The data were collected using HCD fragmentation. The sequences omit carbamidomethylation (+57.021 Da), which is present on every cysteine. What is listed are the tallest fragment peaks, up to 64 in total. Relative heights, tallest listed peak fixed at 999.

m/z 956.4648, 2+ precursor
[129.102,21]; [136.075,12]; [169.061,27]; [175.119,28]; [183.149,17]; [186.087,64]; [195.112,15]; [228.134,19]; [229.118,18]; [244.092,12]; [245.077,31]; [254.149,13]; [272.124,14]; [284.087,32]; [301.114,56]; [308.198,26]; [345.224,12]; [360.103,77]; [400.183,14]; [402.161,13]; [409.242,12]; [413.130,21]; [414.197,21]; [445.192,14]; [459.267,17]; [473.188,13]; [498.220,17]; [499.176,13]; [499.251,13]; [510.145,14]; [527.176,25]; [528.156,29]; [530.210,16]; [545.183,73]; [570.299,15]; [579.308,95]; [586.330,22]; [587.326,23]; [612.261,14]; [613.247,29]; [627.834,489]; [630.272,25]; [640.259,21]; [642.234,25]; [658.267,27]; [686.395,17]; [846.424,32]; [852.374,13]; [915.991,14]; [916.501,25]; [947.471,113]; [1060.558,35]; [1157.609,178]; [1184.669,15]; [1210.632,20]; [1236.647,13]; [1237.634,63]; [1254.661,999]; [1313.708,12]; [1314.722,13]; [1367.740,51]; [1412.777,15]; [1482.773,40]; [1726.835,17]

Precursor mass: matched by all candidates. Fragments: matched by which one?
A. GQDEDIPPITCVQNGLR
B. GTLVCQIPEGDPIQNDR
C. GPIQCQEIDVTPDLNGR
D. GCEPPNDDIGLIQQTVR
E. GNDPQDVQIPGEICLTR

Candidate A. The number of matched b and y ions is 20 for A, 1 for B, 2 for C, 1 for D and 1 for E.

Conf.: very high
Fragment assignments:
y1	175.119
y3	345.224
y4	459.267
y5	587.326
y6	686.395
y7	846.424
y8	947.471
y9	1060.558
y10	1157.609
y10^2	579.308
y11	1254.661
y11^2	627.834
y12	1367.740
y13	1482.773
y15	1726.835
b2	186.087
b3	301.114
b5	545.183
b6	658.267
b8	852.374
y5-NH3	570.299
y11-H2O	1236.647
y11-NH3	1237.634
b2-NH3	169.061
b3-NH3	284.087
b4-NH3	413.130
b5-H2O	527.176
b5-NH3	528.156
b6-H2O	640.259
a6	630.272
int(PP)	195.112
int(VQ)	228.134
int(DI)	229.118
int(QD)	244.092
int(DE)	245.077
int(IPP)	308.198
int(DED)	360.103
int(PPIT)	409.242
int(DEDI)	473.188